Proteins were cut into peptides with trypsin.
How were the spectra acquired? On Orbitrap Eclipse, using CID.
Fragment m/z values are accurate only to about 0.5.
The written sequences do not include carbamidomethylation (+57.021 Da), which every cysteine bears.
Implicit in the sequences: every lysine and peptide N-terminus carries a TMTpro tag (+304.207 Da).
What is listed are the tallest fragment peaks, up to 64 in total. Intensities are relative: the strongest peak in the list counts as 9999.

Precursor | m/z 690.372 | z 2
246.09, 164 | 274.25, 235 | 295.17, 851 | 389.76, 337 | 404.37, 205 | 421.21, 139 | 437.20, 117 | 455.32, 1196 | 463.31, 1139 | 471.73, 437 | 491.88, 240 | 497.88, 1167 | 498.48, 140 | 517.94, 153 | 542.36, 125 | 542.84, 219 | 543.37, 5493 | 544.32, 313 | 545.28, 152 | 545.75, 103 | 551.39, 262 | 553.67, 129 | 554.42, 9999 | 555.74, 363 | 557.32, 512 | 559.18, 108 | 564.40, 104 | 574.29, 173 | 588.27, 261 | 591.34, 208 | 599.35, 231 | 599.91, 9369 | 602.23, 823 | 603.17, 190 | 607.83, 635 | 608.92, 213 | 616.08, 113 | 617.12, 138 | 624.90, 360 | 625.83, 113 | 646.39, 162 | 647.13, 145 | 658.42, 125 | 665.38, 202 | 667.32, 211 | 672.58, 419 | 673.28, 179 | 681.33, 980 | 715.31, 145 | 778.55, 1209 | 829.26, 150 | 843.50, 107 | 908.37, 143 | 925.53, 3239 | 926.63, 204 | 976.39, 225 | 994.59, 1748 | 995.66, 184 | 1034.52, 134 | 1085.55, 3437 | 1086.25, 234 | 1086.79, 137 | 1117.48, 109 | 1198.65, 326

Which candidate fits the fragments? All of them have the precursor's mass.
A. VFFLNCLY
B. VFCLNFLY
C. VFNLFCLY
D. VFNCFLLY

C = VFNLFCLY.

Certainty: 99%
Fragment matches: [(1085.55, "b6"), (925.53, "b5"), (778.55, "b4"), (455.32, "y3"), (681.33, "precursor-H2O(2+)"), (295.17, "y2"), (602.23, "y4"), (1198.65, "b7"), (551.39, "b2"), (976.39, "y7"), (404.37, "b1"), (926.63, "b5 M+1"), (665.38, "b3"), (603.17, "y4 M+1")]